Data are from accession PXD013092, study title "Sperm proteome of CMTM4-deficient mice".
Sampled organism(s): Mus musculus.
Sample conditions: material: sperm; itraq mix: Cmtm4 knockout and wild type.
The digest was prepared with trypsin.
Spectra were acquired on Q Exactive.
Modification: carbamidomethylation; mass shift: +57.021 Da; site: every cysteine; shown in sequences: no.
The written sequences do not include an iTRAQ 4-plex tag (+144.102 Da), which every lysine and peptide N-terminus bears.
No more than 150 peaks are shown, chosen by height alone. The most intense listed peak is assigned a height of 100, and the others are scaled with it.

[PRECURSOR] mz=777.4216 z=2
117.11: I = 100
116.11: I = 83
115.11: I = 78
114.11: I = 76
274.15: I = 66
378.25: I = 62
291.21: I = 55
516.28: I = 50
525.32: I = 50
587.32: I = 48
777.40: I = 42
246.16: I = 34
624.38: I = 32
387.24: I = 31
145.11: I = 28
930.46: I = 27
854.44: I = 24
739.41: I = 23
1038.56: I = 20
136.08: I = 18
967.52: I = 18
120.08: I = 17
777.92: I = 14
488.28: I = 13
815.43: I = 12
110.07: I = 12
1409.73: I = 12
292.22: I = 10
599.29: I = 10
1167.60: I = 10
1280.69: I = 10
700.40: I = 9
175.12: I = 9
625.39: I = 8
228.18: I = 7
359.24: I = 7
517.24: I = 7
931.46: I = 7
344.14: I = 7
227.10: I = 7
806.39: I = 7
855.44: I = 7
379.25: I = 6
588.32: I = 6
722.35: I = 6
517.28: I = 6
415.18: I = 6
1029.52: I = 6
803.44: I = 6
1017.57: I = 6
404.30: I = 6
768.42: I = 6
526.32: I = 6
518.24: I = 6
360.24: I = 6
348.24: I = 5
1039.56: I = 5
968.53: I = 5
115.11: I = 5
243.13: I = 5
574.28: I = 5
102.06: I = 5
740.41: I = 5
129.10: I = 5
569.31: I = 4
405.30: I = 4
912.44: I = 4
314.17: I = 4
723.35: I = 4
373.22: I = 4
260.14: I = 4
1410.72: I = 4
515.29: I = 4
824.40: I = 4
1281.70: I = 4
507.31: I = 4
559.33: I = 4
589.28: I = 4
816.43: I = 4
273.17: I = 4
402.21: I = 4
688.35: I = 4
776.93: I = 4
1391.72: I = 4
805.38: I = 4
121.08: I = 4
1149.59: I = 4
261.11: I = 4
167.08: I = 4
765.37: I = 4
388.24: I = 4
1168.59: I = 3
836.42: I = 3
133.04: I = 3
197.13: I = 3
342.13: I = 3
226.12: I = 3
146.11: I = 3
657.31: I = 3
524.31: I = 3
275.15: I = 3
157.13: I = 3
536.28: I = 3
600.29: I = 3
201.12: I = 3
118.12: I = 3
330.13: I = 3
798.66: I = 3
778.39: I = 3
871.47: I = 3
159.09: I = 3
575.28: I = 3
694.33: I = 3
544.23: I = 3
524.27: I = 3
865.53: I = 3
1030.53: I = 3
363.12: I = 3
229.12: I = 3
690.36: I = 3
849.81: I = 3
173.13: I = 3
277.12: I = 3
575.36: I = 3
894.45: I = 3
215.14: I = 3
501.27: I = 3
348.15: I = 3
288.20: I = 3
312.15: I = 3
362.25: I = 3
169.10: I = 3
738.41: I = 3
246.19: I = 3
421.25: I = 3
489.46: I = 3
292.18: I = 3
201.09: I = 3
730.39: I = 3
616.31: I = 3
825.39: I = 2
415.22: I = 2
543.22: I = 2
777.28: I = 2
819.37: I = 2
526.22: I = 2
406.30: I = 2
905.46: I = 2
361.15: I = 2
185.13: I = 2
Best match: ELEALDDVFSK, firm, 99%
Modified residues: only the fixed ones | Elemental formula: C64[13C]6H112N14[15N]2O23 | Calculated mass: 1552.8228 Da | Mass error: +3.7 ppm | Intensity explained: 75% | Bond coverage: 10 of 10 | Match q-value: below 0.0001 | Protein: Neudesin (Nenf, Q9CQ45) | Residues: 120-130 | Species: Mus musculus | Measured neutral mass: 1552.829 Da | Order not shown by the fragments: none
Assignments:
  102.06 immonium E
  114.11 reporter
  115.11 reporter
  115.11 reporter
  116.11 reporter
  117.11 reporter
  118.12 reporter M+1
  120.08 immonium F
  121.08 immonium F M+1
  145.11 cleaved tag
  146.11 cleaved tag M+1
  157.13 int. AL-CO
  185.13 int. AL
  201.09 int. EA
  201.12 int. LD-CO
  215.14 int. LE-CO
  229.12 int. LD
  243.13 int. LE
  246.16 a1+
  274.15 b1+
  275.15 b1+ M+1
  291.21 y1+
  292.22 y1+ M+1
  314.17 int. LEA
  330.13 int. DDV
  344.14 int. LDD
  359.24 a2+
  360.24 y2-H2O+
  378.25 y2+
  379.25 y2+ M+1
  387.24 b2+
  388.24 b2+ M+1
  415.18 int. ALDD
  488.28 a3+
  507.31 y3-H2O+
  516.28 b3+
  517.28 b3+ M+1
  525.32 y3+
  526.32 y3+ M+1
  569.31 b4-H2O+
  587.32 b4+
  588.32 b4+ M+1
  624.38 y4+
  625.39 y4+ M+1
  700.40 b5+
  739.41 y5+
  740.41 y5+ M+1
  768.42 p-H2O++
  815.43 b6+
  816.43 b6+ M+1
  836.42 y6-H2O+
  854.44 y6+
  855.44 y6+ M+1
  912.44 b7-H2O+
  930.46 b7+
  931.46 b7+ M+1
  967.52 y7+
  968.53 y7+ M+1
  1029.52 b8+
  1030.53 b8+ M+1
  1038.56 y8+
  1039.56 y8+ M+1
  1149.59 y9-H2O+
  1167.60 y9+
  1168.59 y9+ M+1
  1280.69 y10+
  1281.70 y10+ M+1